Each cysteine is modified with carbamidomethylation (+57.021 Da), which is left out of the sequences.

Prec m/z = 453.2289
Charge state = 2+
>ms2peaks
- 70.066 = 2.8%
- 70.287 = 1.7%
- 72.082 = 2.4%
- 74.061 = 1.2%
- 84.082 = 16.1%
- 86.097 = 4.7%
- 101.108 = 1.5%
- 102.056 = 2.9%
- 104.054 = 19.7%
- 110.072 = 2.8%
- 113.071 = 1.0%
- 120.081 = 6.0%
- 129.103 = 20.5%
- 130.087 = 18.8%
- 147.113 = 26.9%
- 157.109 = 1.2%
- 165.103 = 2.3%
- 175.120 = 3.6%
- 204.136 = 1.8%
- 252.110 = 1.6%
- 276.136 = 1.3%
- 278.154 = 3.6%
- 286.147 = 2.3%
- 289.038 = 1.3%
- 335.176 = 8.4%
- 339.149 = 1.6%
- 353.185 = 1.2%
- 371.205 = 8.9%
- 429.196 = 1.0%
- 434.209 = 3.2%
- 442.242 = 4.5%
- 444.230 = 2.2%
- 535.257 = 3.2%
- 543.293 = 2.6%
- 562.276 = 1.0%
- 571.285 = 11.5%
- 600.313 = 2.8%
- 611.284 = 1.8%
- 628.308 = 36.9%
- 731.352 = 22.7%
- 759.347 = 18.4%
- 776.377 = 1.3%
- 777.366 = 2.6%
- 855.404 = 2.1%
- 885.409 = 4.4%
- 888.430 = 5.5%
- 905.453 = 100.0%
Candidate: RVDAEGMK (secure)
Modifications: none | Elemental formula: C36H64N12O13S | Theoretical neutral mass: 904.4437 Da | Backbone bonds with an ion: 5 of 7 | Precursor neutral mass: 904.443 Da
Interpreted peaks:
y1	147.113
y2	278.154
y3	335.176
y5	535.257
b3	371.205
b4	442.242
b5	571.285
b5^2	286.147
b6	628.308
b7	759.347
y1-H2O	129.103
y1-NH3	130.087
b6-NH3	611.284
a5	543.293
a6	600.313
a7	731.352
p-H2O^2	444.230
p	905.453
immonium V	72.082
immonium K-NH3	84.082
immonium K	101.108
immonium E	102.056
immonium M	104.054

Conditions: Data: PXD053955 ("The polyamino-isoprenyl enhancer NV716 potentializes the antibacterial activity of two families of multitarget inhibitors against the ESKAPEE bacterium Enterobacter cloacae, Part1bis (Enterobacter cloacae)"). The origin of the sample is Enterobacter cloacae. Sample details: strain: ATCC 23355; material: cell lysate; extract: streptavidin enrichment of click-labelled proteins. Protease for the digest: trypsin. Mass spectrometer: Q Exactive Plus. Fragments with a clear isotope pattern were recalculated as singly charged ions.